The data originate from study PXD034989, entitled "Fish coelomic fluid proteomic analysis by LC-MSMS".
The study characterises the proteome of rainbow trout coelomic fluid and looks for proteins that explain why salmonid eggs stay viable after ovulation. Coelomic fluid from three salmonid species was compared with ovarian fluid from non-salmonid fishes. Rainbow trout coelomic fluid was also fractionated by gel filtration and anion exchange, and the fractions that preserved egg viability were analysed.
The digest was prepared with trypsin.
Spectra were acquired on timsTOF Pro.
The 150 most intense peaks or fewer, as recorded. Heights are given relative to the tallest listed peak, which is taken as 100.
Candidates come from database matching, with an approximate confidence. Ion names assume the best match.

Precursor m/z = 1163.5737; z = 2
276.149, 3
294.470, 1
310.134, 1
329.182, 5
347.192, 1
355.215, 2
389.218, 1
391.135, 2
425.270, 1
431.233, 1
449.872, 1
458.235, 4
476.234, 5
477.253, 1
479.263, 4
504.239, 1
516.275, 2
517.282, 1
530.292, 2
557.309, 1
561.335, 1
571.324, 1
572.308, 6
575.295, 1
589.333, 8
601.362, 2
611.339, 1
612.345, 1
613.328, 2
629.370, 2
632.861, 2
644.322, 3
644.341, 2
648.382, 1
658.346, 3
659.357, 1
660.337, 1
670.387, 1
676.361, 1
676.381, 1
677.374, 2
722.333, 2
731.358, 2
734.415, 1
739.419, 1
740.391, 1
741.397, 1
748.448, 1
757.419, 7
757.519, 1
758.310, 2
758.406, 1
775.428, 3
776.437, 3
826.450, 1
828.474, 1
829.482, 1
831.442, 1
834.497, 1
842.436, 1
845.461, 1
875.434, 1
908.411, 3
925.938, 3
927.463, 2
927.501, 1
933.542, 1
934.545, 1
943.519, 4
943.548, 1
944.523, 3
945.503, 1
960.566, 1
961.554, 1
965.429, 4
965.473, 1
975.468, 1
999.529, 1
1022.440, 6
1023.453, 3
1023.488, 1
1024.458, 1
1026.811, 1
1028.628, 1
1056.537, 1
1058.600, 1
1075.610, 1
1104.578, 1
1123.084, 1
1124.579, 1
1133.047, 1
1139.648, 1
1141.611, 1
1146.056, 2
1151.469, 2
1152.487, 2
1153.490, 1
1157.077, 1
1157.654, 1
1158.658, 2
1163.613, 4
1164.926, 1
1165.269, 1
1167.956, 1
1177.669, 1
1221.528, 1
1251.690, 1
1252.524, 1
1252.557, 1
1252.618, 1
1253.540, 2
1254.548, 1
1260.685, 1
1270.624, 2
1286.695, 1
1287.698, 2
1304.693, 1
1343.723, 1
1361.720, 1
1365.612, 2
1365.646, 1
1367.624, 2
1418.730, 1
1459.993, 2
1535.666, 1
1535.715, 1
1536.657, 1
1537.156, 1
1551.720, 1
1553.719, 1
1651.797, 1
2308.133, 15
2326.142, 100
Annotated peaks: 276.149 y2 | 347.192 y3 | 476.234 y4 | 575.295 y5 | 722.333 y6 | 908.411 y8 | 965.429 y9 | 1022.440 y10 | 1151.469 y11 | 1252.557 y12 | 1365.612 y13 | 1551.720 y15 | 925.938 y18^2 | 329.182 b3 | 589.333 b5 | 676.361 b6 | 775.428 b7 | 961.554 b9 | 1304.693 b12 | 1361.720 b13 | 1418.730 b14 | 458.235 b4-H2O | 571.324 b5-H2O | 572.308 b5-NH3 | 658.346 b6-H2O | 757.419 b7-H2O | 758.406 b7-NH3 | 943.519 b9-H2O | 1157.654 b11-H2O | 1158.658 b11-NH3 | 1286.695 b12-H2O | 1287.698 b12-NH3 | 1343.723 b13-H2O | 561.335 a5 | 933.542 a9 | 2326.142 p | 776.437 b7 iso1 | 934.545 a9 iso1 | 944.523 b9-H2O iso1
Interpretation: QSIFISVSVLTEGGGEM(+15.99)VEAEK, 99%
Bonds covered: 16 of 21
Observed mass: 2325.133 Da
Residues whose order the peaks leave open: Q1-I3, S8-V9, G15-E16, E21-K22